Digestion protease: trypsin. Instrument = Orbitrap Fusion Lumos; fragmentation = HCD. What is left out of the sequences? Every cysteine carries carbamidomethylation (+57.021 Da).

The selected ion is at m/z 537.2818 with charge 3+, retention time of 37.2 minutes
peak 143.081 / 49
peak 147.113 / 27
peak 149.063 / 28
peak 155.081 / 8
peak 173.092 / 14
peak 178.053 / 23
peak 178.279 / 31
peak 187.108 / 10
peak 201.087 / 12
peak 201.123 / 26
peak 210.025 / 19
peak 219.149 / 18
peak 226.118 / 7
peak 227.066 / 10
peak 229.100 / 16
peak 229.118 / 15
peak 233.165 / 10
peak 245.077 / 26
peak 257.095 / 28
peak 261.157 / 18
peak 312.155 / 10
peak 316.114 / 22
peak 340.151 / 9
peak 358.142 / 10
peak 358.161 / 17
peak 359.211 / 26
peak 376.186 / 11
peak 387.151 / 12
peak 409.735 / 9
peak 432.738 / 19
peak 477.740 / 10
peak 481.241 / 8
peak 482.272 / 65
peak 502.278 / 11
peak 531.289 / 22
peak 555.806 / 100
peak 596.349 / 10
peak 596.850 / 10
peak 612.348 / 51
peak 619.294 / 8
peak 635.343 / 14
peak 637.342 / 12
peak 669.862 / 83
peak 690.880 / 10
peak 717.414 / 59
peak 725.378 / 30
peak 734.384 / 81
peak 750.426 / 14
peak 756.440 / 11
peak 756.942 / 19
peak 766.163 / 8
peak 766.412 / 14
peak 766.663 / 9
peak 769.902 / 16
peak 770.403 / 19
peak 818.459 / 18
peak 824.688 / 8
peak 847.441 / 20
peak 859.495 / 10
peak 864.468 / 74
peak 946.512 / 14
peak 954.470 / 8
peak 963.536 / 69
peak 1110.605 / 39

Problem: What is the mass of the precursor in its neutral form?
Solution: 1608.824 Da, the result of (m/z minus 1.00728) times 3.

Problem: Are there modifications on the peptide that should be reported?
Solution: No, none.

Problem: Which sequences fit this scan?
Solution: AAEDLFVNIRGYNK, almost certain

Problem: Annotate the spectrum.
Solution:
143.081	b2
147.113	y1
173.092	internal AE-CO
201.087	internal AE
201.123	internal DL-CO
227.066	internal ED-H2O
229.118	internal DL
245.077	internal ED
261.157	y2
316.114	internal AED
340.151	internal EDL-H2O
358.161	internal EDL
376.186	internal DLF
387.151	b4
432.738	y7++
481.241	y4
482.272	y8++
555.806	y9++
612.348	y10++
637.342	y5
669.862	y11++
725.378	y12-H2O++
734.384	y12++
750.426	y6
769.902	y13++
770.403	y13++ M+1
847.441	y7-NH3
864.468	y7
946.512	y8-NH3
963.536	y8
1110.605	y9

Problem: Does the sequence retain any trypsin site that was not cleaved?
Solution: The peptide has 1, after R10.

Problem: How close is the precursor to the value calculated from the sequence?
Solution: The m/z calculates to 537.2826, so the error is -1.5 ppm.